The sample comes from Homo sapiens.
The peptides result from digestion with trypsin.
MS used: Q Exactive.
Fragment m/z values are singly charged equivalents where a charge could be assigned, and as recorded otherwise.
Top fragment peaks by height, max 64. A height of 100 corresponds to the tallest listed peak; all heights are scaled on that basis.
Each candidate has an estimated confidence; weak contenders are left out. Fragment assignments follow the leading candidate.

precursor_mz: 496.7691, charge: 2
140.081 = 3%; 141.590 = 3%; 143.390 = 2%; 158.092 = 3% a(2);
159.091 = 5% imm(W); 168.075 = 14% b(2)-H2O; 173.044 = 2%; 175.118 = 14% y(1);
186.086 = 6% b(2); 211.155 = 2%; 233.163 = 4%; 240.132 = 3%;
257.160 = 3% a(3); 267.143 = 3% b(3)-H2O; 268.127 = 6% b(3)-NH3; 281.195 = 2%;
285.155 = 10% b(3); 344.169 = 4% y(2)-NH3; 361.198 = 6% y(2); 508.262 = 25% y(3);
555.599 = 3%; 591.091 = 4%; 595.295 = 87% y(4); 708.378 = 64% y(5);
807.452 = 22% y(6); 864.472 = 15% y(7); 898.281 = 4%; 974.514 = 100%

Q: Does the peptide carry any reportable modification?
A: Negative.

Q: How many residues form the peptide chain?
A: A total of 8 residues.

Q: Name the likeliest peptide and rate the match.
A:
#1 QGVLSFWR 99%

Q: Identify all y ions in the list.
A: y1, y2, y3, y4, y5, y6 and y7.